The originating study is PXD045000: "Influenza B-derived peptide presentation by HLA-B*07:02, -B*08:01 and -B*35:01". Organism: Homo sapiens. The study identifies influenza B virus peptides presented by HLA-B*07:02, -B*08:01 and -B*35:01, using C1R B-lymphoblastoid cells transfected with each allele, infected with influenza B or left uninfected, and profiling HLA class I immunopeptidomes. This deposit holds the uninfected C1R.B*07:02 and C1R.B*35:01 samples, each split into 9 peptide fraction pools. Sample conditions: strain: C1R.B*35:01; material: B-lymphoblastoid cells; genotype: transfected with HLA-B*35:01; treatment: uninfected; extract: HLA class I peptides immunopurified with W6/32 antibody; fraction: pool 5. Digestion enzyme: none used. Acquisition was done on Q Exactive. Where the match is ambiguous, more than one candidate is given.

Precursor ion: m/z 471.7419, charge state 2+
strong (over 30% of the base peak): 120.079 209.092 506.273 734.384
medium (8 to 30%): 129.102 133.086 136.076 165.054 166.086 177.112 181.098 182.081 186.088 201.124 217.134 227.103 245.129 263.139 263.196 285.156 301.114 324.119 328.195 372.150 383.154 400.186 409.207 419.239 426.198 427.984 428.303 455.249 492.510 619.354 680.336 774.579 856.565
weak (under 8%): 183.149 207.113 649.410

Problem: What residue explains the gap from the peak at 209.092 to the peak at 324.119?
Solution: For a gap of 115.027, the match is aspartate (D), with residue mass 115.027.

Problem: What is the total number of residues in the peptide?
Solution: Residues: 8.

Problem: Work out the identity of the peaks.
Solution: 166.086 y1+ | 263.139 y2+ | 419.239 y3+ | 506.273 y4+ | 619.354 y5+ | 734.384 y6+ | 209.092 b2+ | 324.119 b3+ | 680.336 b6+ | 245.129 y4-NH3++ | 181.098 a2+ | 201.124 IS internal | 120.079 immonium F

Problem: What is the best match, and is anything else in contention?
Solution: (pyro)-QPDISRPF
Est. probability: 99%
Also possible: -

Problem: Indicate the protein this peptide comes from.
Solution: Integrator complex subunit 6 (INTS6, Q9UL03), residues 249 to 256.